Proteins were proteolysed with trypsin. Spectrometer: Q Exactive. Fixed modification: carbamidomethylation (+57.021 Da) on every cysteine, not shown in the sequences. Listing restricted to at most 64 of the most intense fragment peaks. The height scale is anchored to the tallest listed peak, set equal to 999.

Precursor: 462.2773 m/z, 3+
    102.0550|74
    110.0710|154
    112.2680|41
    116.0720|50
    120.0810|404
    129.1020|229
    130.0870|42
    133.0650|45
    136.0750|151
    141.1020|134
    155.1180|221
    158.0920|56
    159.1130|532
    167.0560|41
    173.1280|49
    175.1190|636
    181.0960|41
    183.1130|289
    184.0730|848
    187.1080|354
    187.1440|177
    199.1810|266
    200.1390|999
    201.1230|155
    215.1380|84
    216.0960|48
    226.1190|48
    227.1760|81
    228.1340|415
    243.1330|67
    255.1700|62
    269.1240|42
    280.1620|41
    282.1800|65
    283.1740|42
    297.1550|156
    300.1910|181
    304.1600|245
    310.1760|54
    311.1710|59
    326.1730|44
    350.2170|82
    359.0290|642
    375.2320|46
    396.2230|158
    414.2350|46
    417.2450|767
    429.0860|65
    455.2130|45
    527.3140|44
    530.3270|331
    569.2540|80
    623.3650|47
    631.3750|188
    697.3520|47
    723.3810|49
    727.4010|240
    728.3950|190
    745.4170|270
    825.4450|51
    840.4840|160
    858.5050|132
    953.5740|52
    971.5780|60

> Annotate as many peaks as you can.
175.1190 y1 +R
304.1600 y2 +E
417.2450 y3 +L
530.3270 y4 +L
631.3750 y5 +T
745.4170 y6 +N
858.5050 y7 +L
971.5780 y8 +L
228.1340 b2 +NI
414.2350 b4 +SV
527.3140 b5 +L
158.0920 y1-NH3
727.4010 y6-H2O
728.3950 y6-NH3
840.4840 y7-H2O
953.5740 y8-H2O
297.1550 b3-H2O
396.2230 b4-H2O
623.3650 b6-NH3
200.1390 a2
159.1130 SV-CO internal
173.1280 IS-CO internal
183.1130 IS-H2O internal
187.1080 SV internal
187.1440 TL-CO internal
199.1810 LL-CO internal
201.1230 IS internal
215.1380 TL internal
216.0960 NT internal
227.1760 LL internal
243.1330 LE internal
282.1800 ISV-H2O internal
300.1910 ISV internal
102.0550 E immonium

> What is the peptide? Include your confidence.
NISVLLNTLLER, 0.99

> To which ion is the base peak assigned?
That peak, m/z 200.1390, is a2: the first 2 residues (NI), charge 1+, minus CO.

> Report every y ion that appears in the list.
y1, y2, y3, y4, y5, y6, y7 and y8.

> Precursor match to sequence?
Calculated m/z: 462.2768; error: +1.1 ppm.

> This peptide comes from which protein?
Ribosome assembly protein 4 (NCU00794, Q7SFT7), residues 64 to 75.